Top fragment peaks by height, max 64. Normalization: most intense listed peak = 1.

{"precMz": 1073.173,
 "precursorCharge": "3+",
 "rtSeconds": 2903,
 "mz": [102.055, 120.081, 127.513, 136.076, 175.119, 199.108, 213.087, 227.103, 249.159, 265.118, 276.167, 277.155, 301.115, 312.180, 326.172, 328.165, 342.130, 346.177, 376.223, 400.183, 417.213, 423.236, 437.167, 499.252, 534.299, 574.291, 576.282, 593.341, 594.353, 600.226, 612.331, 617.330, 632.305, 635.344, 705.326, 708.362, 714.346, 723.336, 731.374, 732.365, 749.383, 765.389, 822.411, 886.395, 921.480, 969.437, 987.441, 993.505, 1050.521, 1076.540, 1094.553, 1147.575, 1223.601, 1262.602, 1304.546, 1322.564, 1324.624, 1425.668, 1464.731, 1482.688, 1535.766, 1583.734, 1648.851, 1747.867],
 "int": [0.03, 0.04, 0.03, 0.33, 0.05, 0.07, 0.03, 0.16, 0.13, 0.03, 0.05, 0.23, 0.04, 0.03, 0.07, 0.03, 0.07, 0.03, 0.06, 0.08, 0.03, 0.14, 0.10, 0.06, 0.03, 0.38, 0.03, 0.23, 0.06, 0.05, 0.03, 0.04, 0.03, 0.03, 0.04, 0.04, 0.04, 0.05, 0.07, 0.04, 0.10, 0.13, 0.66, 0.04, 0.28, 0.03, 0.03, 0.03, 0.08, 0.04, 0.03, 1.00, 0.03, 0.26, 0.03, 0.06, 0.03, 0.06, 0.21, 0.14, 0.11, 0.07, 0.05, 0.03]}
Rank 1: IYVSATNPFTFTEYTGYDPEVGGDGIFTR [very strong, 99%]
Molecular formula: C148H209N33O48
Calculated monoisotopic mass: 3216.4928 Da
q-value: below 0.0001
Protein match: TonB-dependent receptor plug (Celly_2491, F0RI27)
Residues: 978-1006
Neutral mass: 3216.497 Da
Order taken from the database: I1-Y2, S4-T6, P8-F9, F11-Y14, G25-I26
Assigned peaks:
1147.575,y11
822.411,y8
574.291,y11(2+)
136.076,imm(Y)
921.480,y9
1262.602,y12
593.341,y5
277.155,b2
227.103,internal PE
1482.688,y14
423.236,y3
249.159,a2
765.389,y7
437.167,internal TGYD
749.383,b7
1050.521,y10
1583.734,y15
342.130,internal DPE
326.172,internal PEV
199.108,internal PE-CO
731.374,b7-H2O
376.223,b3
1425.668,y13
276.167,y2
723.336,internal PFTFTE
175.119,y1
617.330,b6-H2O
120.081,imm(F)
708.362,y6
1076.540,b10-H2O
635.344,b6
1223.601,b11-H2O
993.505,b9
265.118,internal YT
346.177,y6-NH3(2+)
213.087,internal DP
1094.553,b10
102.055,imm(E)
Probably co-isolated: NGEVVIAPIMYVALSYDHR (2+, m/z 1074.05): b3 301.115, y2 312.180, b4 400.183, b5 499.252, b6 612.331, y12 1464.731, y13 1535.766, y14 1648.851

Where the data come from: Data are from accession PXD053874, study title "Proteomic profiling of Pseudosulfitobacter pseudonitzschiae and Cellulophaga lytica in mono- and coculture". The study covers Cellulophaga lytica and Pseudosulfitobacter pseudonitzschiae. The study examines how coculture on agar affects the proteomes of the marine bacteria Pseudosulfitobacter pseudonitzschiae SW and Cellulophaga lytica PlyA2, which interact through microbial hitchhiking. Monocultures of each strain and cocultures were grown on rich marine agar, with four biological replicate plates per condition, and analysed by label-free shotgun proteomics. Sample details: material: cells from agar colonies; medium: RMAR agar (1.2% agar). The protease used was trypsin. MS instrument: Orbitrap Exploris 480 | fragmentation: HCD.